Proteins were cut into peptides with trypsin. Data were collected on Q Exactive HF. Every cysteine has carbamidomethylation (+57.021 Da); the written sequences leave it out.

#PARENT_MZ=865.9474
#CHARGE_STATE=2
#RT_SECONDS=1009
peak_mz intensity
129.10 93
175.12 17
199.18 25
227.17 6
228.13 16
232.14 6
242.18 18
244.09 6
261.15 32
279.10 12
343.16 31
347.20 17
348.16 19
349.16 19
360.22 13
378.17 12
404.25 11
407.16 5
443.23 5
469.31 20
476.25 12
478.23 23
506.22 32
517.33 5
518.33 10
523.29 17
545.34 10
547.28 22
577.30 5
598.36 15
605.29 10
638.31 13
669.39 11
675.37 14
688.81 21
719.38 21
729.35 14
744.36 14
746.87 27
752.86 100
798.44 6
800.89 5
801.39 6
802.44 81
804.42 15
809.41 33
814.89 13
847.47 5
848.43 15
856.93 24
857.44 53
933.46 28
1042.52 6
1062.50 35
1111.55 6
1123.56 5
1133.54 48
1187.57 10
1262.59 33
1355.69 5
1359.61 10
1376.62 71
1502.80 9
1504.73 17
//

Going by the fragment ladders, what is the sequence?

Converting the precursor at m/z 865.9474 (2+) to neutral mass gives 1729.880 Da.

y ions, from the C-terminus, starting at water plus a proton (19.018):
y1 175.12: +156.10 = R
y3 347.20: +172.08 = perhaps A + T (order unknown)
y4 476.25: +129.05 = E
y5 547.28: +71.03 = A
y6 675.37: +128.09 = K
y7 804.42: +129.05 = E
y8 933.46: +129.04 = E
y9 1062.50: +129.04 = E
y10 1133.54: +71.04 = A
y11 1262.59: +129.05 = E
y12 1376.62: +114.03 = N
y13 1504.73: +128.11 = K
Last y ion to whole peptide (MH+): 226.16 = maybe L/I + L/I

The b-ion series, read from the N-terminus, with a start of 1.007 (one proton):
b2 227.17: +226.16 = maybe L/I + L/I
b4 469.31: +242.14 = perhaps E + L/I, or K + N (order unknown)
b5 598.36: +129.05 = E
b6 669.39: +71.03 = A
b7 798.44: +129.05 = E

From these steps alone: [gap 226.16]KNEAEEEKAE[gap 172.08]R.

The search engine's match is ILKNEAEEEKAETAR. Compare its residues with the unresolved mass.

IL weighs 226.168, for the gap of 226.16.
TA weighs 172.085, for the gap of 172.08.
Its calculated mass is 1729.885 Da, and the precursor gives 1729.880.

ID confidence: secure
Interpreted peaks:
y1 +R 175.12
y3 +TA 347.20
y4 +E 476.25
y5 +A 547.28
y6 +K 675.37
y7 +E 804.42
y8 +E 933.46
y9 +E 1062.50
y10 +A 1133.54
y11 +E 1262.59
y12 +N 1376.62
y12++ 688.81
y13 +K 1504.73
y13++ 752.86
y14++ +L 809.41
b2 +IL 227.17
b4 +KN 469.31
b5 +E 598.36
b6 +A 669.39
b7 +E 798.44
y12-NH3 1359.61
y13-NH3++ 744.36
y14-NH3++ 800.89
a2 199.18
precursor-NH3++ 857.44
int. LK 242.18
int. NE 244.09
y14-NH3++ isotope 801.39